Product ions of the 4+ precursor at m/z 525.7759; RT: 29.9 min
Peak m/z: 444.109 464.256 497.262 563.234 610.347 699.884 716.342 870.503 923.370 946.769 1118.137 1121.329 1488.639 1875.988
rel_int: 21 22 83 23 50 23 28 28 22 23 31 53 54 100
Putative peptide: LKEDSEIDKDGFLINHAR
ID confidence: high
Other candidates: none close
Mods: none | Formula: C91H146N26O31 | Monoisotopic mass: 2099.0647 Da | Precursor mass error: +4.6 ppm | Intensity explained: 33% | Order taken from the database: L1-E6, I7-G11, F12-L13, N15-R18
Explained peaks:
y4: 497.262
y5: 610.347
y7: 870.503
y12^2: 699.884

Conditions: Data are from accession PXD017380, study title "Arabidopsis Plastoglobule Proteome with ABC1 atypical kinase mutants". Sample origin: Arabidopsis thaliana. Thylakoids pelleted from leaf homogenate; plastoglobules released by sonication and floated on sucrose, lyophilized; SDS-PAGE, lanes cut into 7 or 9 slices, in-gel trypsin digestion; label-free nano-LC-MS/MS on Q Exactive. The sample: strain: Col-0; time: 2.5 weeks growth; medium: soil, 16 hour photoperiod. Protease for the digest: trypsin. These spectra were measured on Q Exactive.